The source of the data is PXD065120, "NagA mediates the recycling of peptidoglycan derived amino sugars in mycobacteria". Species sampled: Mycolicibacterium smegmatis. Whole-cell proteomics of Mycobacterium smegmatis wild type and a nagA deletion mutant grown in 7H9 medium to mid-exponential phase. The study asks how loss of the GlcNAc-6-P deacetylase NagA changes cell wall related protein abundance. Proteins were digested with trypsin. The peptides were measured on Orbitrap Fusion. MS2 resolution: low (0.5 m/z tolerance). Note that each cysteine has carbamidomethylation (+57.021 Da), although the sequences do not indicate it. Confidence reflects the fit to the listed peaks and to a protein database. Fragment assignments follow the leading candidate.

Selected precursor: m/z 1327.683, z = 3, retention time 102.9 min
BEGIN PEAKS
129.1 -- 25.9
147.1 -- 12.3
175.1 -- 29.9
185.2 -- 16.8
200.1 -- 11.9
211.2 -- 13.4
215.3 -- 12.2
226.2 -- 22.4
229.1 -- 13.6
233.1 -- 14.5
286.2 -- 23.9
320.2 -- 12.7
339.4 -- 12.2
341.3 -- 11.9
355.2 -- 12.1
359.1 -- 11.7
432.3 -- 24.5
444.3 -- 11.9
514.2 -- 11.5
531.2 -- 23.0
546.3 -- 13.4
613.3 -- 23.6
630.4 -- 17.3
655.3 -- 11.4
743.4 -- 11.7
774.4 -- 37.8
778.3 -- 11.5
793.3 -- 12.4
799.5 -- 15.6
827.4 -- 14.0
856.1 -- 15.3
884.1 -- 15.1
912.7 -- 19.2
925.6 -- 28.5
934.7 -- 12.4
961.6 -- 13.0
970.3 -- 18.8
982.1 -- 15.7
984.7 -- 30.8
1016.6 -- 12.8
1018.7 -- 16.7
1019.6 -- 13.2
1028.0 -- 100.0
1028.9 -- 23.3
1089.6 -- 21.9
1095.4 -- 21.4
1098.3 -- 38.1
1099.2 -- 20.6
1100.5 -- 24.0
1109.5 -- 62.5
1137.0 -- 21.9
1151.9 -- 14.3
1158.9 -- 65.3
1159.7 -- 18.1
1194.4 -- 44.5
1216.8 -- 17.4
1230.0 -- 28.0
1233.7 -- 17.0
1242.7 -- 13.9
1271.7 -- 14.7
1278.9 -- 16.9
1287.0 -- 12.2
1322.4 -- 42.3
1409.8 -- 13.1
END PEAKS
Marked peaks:
m/z 175.1: y1+
m/z 432.3: y4+
m/z 531.2: y5+
m/z 630.4: y6+
m/z 743.4: y7+
m/z 984.7: y9+
m/z 1409.8: y13+
m/z 320.2: b2+
m/z 546.3: b4+
m/z 774.4: b6+
m/z 444.3: b7++
m/z 1016.6: b8+
m/z 1242.7: b10+
m/z 827.4: b14++
m/z 884.1: b15++
m/z 934.7: b16++
m/z 1109.5: b19++
m/z 1158.9: b20++
m/z 1194.4: b21++
m/z 1287.0: b23++
m/z 286.2: y2-H2O+
m/z 514.2: y5-NH3+
m/z 613.3: y6-NH3+
m/z 1018.7: b18-H2O++
m/z 129.1: a1+
Hits:
1) RYPELDLELITDHGNTADYVAANPQTVQLIVVGAER	99%
Elemental formula: C175H278N48O58
Calculated monoisotopic mass: 3980.0280 Da
Matched intensity: 43%
Bond coverage: 19 of 35
Protein match: Universal stress protein family protein (MSMEG_5245, A0R2V3)
Location: 213-248
Organism: Mycolicibacterium smegmatis
Precursor neutral mass: 3980.027 Da
Residues the ladder does not order: R1-Y2, P3-E4, L5-D6, T11-G14, A17-Y19, A22-N23, P24-V27, Q28-L29, G33-E35